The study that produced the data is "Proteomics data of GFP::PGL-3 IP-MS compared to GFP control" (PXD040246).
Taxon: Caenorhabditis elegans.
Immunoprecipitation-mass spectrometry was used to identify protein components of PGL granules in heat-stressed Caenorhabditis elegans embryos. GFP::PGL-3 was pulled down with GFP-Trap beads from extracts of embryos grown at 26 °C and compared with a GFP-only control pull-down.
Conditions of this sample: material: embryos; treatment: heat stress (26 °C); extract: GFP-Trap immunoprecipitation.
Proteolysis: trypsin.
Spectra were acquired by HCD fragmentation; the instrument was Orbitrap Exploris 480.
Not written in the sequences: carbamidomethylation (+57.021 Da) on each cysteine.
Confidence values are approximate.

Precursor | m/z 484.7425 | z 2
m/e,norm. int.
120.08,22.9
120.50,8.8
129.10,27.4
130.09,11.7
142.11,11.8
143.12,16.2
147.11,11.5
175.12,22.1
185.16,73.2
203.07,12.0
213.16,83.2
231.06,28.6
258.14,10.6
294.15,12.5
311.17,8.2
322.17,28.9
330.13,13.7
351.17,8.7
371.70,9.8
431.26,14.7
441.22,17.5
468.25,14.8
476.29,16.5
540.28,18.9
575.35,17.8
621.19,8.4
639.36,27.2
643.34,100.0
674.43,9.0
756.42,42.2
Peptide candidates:
1) DDVVVFM[Oxidation]K	99%
Modifications: oxidation on M7 | Formula: C43H69N9O14S | Precursor error: +2.0 ppm | Intensity explained: 35% | Cleavages seen: 6 of 7 | Protein: Glutaredoxin-related protein 5, mitochondrial (glrx-5, Q9XTU9) | Precursor neutral mass: 967.470 Da
Peak identities:
m/z 147.11: y1
m/z 294.15: y2
m/z 441.22: y3
m/z 540.28: y4
m/z 639.36: y5
m/z 231.06: b2
m/z 330.13: b3
m/z 129.10: y1-H2O
m/z 130.09: y1-NH3
m/z 476.29: y4-CH4SO
m/z 575.35: y5-CH4SO
m/z 674.43: y6-CH4SO
m/z 203.07: a2
m/z 120.08: immonium F